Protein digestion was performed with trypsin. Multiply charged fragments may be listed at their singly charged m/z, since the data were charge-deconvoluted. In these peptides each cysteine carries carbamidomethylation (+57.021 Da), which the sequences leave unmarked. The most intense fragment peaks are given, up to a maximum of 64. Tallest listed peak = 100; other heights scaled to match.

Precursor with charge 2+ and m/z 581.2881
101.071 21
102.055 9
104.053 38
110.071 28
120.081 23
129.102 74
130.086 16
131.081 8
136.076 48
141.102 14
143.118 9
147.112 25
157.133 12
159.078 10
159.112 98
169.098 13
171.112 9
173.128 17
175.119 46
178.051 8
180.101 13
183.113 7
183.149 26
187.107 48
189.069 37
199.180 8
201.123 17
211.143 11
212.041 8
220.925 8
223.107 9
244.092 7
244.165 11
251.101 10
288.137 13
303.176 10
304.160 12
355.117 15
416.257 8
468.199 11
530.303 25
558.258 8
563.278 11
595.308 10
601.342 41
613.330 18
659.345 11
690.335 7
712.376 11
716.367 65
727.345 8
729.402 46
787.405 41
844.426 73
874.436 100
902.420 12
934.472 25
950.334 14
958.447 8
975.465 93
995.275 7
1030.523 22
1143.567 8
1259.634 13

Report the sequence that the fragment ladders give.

Converting the precursor at m/z 581.2881 (2+) to neutral mass gives 1160.562 Da.

Reading the y ions from the C-terminus, with water plus a proton (19.018) as the start:
y1 175.119: +156.101 = R
y2 304.160: +129.041 = E
y(n) 659.345: +355.185 = an unresolved gap
y(n) 716.367: +57.022 = G
y(n) 787.405: +71.038 = A
y(n) 874.436: +87.031 = S
y(n) 1030.523: +156.087 = a gap that could be R, or G + V
The gap from the last y ion to the whole peptide (MH+) is 131.05, which corresponds to M

b ions read from the N-terminal end; the starting point is a proton (1.007):
b2 189.069: +188.062 = a gap that could be G + M, or S + T
b3 288.137: +99.068 = V

Across the two ladders, b 189.069 to the complement of y 1030.523: 57.02 = G

Partial sequence: MGVSAG[355.185 Da]ER.

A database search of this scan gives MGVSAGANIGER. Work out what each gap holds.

ANIG accounts for the 355.185 gap (calc. 355.186).
Its calculated mass is 1160.561 Da, and the precursor gives 1160.562.

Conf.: 0.99
Peak annotations:
102.055  immonium E
104.053  immonium M
175.119  y1
189.069  b2
288.137  b3
304.160  y2
659.345  y6
716.367  y7
787.405  y8
874.436  y9
1030.523  y11
Probable co-eluting peptide: SVMDQANLQR, charge 2, m/z 581.29; its peaks: b2 187.107, y2 303.176, y4 530.303, y5 601.342, y6 729.402, y7 844.426, y8 975.465